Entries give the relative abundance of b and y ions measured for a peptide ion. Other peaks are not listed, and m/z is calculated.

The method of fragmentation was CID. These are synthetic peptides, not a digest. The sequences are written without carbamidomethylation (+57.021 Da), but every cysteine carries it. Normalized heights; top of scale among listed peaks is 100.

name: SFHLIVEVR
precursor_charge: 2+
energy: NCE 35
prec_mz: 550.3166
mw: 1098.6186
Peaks
175.119: 2 [y1]
274.187: 23 [y2]
372.167: 20 [b3]
403.230: 7 [y3]
433.266: 100 [y7++]
485.251: 21 [b4]
502.298: 23 [y4]
506.801: 4 [y8++]
598.335: 15 [b5]
615.382: 38 [y5]
697.403: 7 [b6]
728.466: 35 [y6]
826.446: 18 [b7]
865.525: 7 [y7]
925.514: 3 [b8]

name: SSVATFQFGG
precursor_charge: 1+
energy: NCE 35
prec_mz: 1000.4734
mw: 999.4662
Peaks
345.177: 1 [b4]
408.188: 9 [y4]
446.225: 4 [b5]
555.256: 14 [y5]
593.293: 16 [b6]
656.304: 19 [y6]
721.352: 42 [b7]
727.341: 23 [y7]
826.409: 16 [y8]
868.420: 100 [b8]
925.441: 29 [b9]

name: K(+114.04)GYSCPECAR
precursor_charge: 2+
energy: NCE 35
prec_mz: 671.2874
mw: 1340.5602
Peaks
246.156: 4 [y2]
300.167: 11 [b2]
406.187: 16 [y3]
463.230: 39 [b3]
535.229: 2 [y4]
550.262: 21 [b4]
584.232: 1 [b9++]
632.282: 100 [y5]
710.293: 42 [b5]
792.313: 40 [y6]
807.345: 2 [b6]
879.345: 68 [y7]
936.388: 7 [b7]
1042.408: 31 [y8]
1096.419: 4 [b8]
1099.430: 12 [y9]
1167.456: 6 [b9]

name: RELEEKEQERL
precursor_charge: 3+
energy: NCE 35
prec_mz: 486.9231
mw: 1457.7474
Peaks
286.151: 6 [b2]
288.203: 16 [y2]
329.164: 2 [b5++]
337.677: 2 [y5++]
393.211: 10 [b6++]
399.235: 20 [b3]
401.725: 24 [y6++]
417.246: 16 [y3]
457.733: 96 [b7++]
466.246: 82 [y7++]
521.762: 6 [b8++]
528.278: 100 [b4]
530.767: 4 [y8++]
545.304: 52 [y4]
586.283: 6 [b9++]
587.309: 8 [y9++]
651.830: 6 [y10++]
657.320: 68 [b5]
674.347: 66 [y5]
785.415: 18 [b6]
802.442: 4 [y6]

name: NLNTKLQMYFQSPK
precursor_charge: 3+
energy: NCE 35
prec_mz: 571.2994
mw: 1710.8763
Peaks
228.134: 14 [b2]
230.132: 1 [y4++]
244.166: 12 [y2]
303.666: 4 [y5++]
331.198: 21 [y3]
342.177: 7 [b3]
385.198: 24 [y6++]
406.735: 29 [b7++]
443.225: 6 [b4]
450.718: 34 [y7++]
459.256: 27 [y4]
472.255: 30 [b8++]
514.747: 26 [y8++]
553.787: 68 [b9++]
571.320: 2 [b5]
606.325: 78 [y5]
627.321: 14 [b10++]
635.337: 3 [y10++]
684.404: 27 [b6]
685.860: 35 [y11++]
691.350: 9 [b11++]
734.866: 44 [b12++]
742.882: 100 [y12++]
769.388: 77 [y6]
783.393: 7 [b13++]
799.424: 7 [y13++]
812.462: 16 [b7]
900.428: 46 [y7]
943.503: 8 [b8]
1028.487: 3 [y8]

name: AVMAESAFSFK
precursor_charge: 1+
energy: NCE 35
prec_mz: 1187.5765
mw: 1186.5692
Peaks
373.190: 5 [b4]
381.213: 17 [y3]
502.233: 12 [b5]
528.282: 78 [y4]
589.265: 50 [b6]
599.319: 41 [y5]
660.302: 39 [b7]
686.351: 100 [y6]
807.371: 28 [b8]
815.393: 33 [y7]
886.430: 46 [y8]
894.403: 20 [b9]
1017.471: 60 [y9]
1041.471: 10 [b10]
1116.539: 3 [y10]

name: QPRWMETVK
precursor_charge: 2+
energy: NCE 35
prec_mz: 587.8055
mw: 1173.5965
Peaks
246.181: 14 [y2]
304.160: 10 [y5++]
347.229: 52 [y3]
382.220: 10 [b3]
414.695: 5 [b6++]
465.219: 14 [b7++]
475.250: 24 [y7++]
476.271: 24 [y4]
514.753: 71 [b8++]
523.776: 24 [y8++]
568.299: 10 [b4]
607.312: 10 [y5]
699.340: 10 [b5]
793.391: 19 [y6]
828.382: 62 [b6]
929.430: 38 [b7]
949.492: 14 [y7]
1028.498: 100 [b8]
1046.545: 10 [y8]

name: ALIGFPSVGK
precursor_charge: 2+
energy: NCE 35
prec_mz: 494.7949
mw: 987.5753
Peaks
185.128: 26 [b2]
204.134: 4 [y2]
298.213: 19 [b3]
303.203: 1 [y3]
317.682: 3 [y6++]
355.234: 11 [b4]
390.235: 2 [y4]
402.734: 100 [y8++]
459.276: 4 [y9++]
487.287: 28 [y5]
502.302: 6 [b5]
634.356: 24 [y6]
691.377: 88 [y7]
785.456: 4 [b8]
804.461: 62 [y8]

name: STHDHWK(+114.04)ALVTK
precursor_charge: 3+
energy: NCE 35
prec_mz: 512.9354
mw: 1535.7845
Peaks
189.087: 5 [b2]
230.660: 2 [y4++]
248.160: 6 [y2]
289.620: 8 [b5++]
326.146: 3 [b3]
347.229: 6 [y3]
382.659: 5 [b6++]
387.248: 3 [y6++]
441.173: 8 [b4]
460.313: 8 [y4]
480.287: 44 [y7++]
503.728: 29 [b7++]
531.350: 23 [y5]
539.247: 8 [b8++]
548.817: 15 [y8++]
578.232: 20 [b5]
595.789: 9 [b9++]
606.330: 41 [y9++]
645.323: 11 [b10++]
674.860: 100 [y10++]
695.847: 17 [b11++]
725.383: 5 [y11++]
764.311: 3 [b6]
773.488: 9 [y6]
959.567: 3 [y7]

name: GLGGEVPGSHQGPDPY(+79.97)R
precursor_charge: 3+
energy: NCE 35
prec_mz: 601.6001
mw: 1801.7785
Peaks
285.156: 1 [b4]
414.198: 4 [b5]
456.684: 1 [y7++]
513.267: 18 [b6]
515.201: 6 [y3]
538.760: 3 [b12++]
568.730: 2 [y9++]
587.286: 1 [b13++]
644.799: 2 [b14++]
645.767: 100 [y11++]
695.301: 25 [y12++]
759.822: 6 [y13++]
784.303: 1 [y6]
788.333: 11 [y14++]
816.844: 58 [y15++]

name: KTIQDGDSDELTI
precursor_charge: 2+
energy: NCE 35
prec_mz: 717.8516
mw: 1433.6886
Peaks
233.150: 13 [y2]
343.234: 3 [b3]
346.234: 2 [y3]
471.293: 5 [b4]
545.238: 2 [b10++]
586.320: 13 [b5]
601.780: 13 [b11++]
643.341: 62 [b6]
652.304: 100 [b12++]
677.335: 3 [y6]
758.368: 8 [b7]
845.400: 3 [b8]
849.384: 5 [y8]
960.427: 5 [b9]
964.411: 5 [y9]
1089.469: 14 [b10]
1092.469: 4 [y10]
1202.554: 54 [b11]
1205.553: 1 [y11]
1303.601: 3 [b12]

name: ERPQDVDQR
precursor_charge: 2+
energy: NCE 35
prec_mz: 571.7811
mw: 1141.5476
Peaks
175.119: 5 [y1]
286.151: 13 [b2]
303.178: 94 [y2]
420.696: 2 [b7++]
429.209: 4 [y7++]
484.725: 2 [b8++]
507.260: 14 [y8++]
517.273: 17 [y4]
626.289: 19 [b5]
725.358: 1 [b6]
840.385: 100 [b7]
857.411: 10 [y7]
968.443: 7 [b8]

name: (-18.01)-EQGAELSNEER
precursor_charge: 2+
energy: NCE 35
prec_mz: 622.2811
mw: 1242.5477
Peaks
240.098: 4 [b2]
297.119: 22 [b3]
304.162: 10 [y2]
368.156: 39 [b4]
433.204: 11 [y3]
497.199: 50 [b5]
502.736: 10 [y9++]
547.247: 26 [y4]
610.283: 50 [b6]
634.279: 100 [y5]
697.315: 14 [b7]
747.363: 70 [y6]
811.358: 2 [b8]
876.406: 35 [y7]
940.401: 12 [b9]
947.443: 1 [y8]
1004.464: 4 [y9]
1069.443: 7 [b10]